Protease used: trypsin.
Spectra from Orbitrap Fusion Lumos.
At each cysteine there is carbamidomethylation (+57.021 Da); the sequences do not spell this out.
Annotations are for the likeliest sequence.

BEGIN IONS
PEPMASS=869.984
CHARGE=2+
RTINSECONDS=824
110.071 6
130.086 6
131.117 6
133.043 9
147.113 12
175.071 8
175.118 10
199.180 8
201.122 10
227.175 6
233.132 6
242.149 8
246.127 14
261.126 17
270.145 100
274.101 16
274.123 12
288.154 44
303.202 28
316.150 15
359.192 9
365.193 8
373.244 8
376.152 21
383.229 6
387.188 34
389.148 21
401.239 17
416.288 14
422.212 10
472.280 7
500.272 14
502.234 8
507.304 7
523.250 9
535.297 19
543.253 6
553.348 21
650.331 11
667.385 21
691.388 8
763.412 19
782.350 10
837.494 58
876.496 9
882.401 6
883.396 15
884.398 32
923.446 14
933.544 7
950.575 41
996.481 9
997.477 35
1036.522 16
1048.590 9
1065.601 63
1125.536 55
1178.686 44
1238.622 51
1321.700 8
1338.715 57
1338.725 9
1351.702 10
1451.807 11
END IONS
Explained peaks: y_1 +K at 147.113, y_3 +GV at 303.202, y_4 +I at 416.288, y_5 +H at 553.348, y_6 +N at 667.385, y_8 +GL at 837.494, y_9 +L at 950.575, y_10 +D at 1065.601, y_11 +L at 1178.686, y_12 +C at 1338.715, y_13 +L at 1451.807, b_2 +SS at 175.071, b_3 +L at 288.154, b_4 +L at 401.239, y_1-NH3 at 130.086, y_9-NH3 at 933.544, y_10-NH3 at 1048.590, y_12-NH3 at 1321.700, b_3-H2O at 270.145, b_4-H2O at 383.229, b_5-H2O at 543.253, a_4 at 373.244, int. LL-CO at 199.180, int. SL at 201.122, int. LL at 227.175, int. LC-CO at 246.127, int. LC at 274.123, int. LNH at 365.193, int. CLD at 389.148, int. GLNH at 422.212, int. LCLD at 502.234, Imm-H at 110.071, Imm-C(cam) at 133.043
Plausible peptides:
1) SSLLCLDLGLNHIGVK (90%)
PTMs: only the fixed ones
Formula: C76H131N21O23S
Calculated mass: 1737.9447 Da
Explained intensity: 58%
Measured neutral mass: 1737.953 Da
Residues whose order the peaks leave open: G9-L10, G14-V15